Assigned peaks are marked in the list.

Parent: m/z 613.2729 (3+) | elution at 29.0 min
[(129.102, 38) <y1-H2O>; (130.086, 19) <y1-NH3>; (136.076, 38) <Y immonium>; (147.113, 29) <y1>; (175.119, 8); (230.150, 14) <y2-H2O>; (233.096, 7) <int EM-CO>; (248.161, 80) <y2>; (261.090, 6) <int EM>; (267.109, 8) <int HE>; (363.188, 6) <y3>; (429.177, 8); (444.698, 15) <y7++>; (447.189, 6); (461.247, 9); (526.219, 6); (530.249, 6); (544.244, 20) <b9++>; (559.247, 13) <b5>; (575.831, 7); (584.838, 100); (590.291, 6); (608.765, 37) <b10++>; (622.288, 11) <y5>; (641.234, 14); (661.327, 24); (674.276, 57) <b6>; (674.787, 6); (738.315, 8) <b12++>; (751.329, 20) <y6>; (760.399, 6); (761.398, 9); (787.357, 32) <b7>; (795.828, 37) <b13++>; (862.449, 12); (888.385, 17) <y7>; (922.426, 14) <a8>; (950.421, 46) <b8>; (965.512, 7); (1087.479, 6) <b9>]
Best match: TREGN[+0.9840]DLYHEMQDTK
Estimated confidence: fairly confident, 95%
Other contenders: nothing close
Monoisotopic mass: 1836.7948 Da
Precursor mass error: +1.1 ppm
Intensity explained: 71%
Bond coverage: 9 of 14
From protein: ATP synthase subunit beta (atpD, Q1CX36)
Protein positions: 194-208
Organism: Myxococcus xanthus
Neutral mass: 1836.797 Da
Order not fixed by the main ion series: T1-N5, M11-Q12

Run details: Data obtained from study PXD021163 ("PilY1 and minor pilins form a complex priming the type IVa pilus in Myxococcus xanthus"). Sample species: Myxococcus xanthus DK 1622. The sample: strain: DK1622 derivative. The protease used was trypsin. Measured on Q Exactive.